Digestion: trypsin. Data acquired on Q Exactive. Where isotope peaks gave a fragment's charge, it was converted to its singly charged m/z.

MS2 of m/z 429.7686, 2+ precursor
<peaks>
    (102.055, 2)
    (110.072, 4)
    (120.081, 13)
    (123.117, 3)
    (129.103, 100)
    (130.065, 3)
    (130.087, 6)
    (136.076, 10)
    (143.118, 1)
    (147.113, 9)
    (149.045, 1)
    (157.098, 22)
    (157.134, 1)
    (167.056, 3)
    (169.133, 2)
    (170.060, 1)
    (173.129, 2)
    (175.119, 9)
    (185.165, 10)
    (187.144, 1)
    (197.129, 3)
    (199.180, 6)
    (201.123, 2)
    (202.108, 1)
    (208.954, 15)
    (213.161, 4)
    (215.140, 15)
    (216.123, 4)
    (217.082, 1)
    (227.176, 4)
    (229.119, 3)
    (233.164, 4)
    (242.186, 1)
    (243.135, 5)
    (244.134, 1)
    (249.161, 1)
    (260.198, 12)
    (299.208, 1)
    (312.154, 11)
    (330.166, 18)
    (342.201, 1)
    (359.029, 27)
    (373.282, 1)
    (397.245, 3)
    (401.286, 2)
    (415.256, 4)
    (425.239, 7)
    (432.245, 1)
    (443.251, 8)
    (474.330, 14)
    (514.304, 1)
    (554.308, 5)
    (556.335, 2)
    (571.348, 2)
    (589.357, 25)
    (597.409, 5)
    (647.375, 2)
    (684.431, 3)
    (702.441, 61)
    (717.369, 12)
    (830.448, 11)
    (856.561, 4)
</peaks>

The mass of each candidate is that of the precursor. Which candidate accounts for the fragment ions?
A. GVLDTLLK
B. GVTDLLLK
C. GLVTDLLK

(A)
Tally of matched b and y ions: 7 for A, 5 for B and 4 for C.

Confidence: firm, 99%
Identified fragments: 147.113 is y(1) | 260.198 is y(2) | 373.282 is y(3) | 474.330 is y(4) | 589.357 is y(5) | 702.441 is y(6) | 157.098 is b(2) | 130.087 is y(1)-17 | 571.348 is y(5)-18 | 684.431 is y(6)-18 | 129.103 is a(2) | 242.186 is a(3) | 185.165 is VL-28 internal | 187.144 is TL-28 internal | 197.129 is TL-18 internal | 199.180 is LL-28 internal | 201.123 is LD-28 internal | 213.161 is VL internal | 215.140 is TL internal | 217.082 is DT internal | 227.176 is LL internal | 229.119 is LD internal | 312.154 is LDT-18 internal | 330.166 is LDT internal | 443.251 is LDTL internal